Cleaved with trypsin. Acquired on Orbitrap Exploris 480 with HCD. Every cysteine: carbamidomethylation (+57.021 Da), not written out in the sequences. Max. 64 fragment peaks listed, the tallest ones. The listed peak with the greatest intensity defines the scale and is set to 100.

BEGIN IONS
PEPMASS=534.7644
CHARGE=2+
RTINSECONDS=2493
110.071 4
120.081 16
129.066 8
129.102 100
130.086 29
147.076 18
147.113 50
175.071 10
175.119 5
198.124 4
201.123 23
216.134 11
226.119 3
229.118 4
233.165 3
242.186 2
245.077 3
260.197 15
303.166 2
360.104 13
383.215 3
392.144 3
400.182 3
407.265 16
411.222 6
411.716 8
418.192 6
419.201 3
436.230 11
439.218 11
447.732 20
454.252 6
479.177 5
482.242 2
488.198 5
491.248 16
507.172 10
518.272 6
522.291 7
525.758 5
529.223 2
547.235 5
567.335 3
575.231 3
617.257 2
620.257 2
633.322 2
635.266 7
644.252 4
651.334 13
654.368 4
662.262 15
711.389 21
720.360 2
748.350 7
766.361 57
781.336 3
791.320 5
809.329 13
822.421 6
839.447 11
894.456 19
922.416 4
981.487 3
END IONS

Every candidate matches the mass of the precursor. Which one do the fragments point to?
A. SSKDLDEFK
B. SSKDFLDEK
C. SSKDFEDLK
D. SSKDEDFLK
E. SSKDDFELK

D, i.e. SSKDEDFLK. Matched b and y fragment ions: 11 for A, 11 for B, 13 for C, 17 for D and 13 for E.

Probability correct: 0.99
Interpreted peaks:
imm F	120.081
y1-H2O	129.102
y1-NH3	130.086
a2	147.076
y1	147.113
b2	175.071
SK-H2O internal	198.124
SK internal	216.134
y2-H2O	242.186
DE internal	245.077
y2	260.197
b3	303.166
DED internal	360.104
EDF internal	392.144
b4-H2O	400.182
y3	407.265
b4	418.192
y7-NH3^2+	439.218
y7^2+	447.732
y8-H2O^2+	482.242
KDED internal	488.198
y8^2+	491.248
DEDF internal	507.172
y4	522.291
prec-H2O^2+	525.758
b5-H2O	529.223
b5	547.235
y5-H2O	633.322
b6-H2O	644.252
y5	651.334
b6	662.262
y6-H2O	748.350
y6	766.361
a7	781.336
b7-H2O	791.320
b7	809.329
y7	894.456
b8	922.416
y8	981.487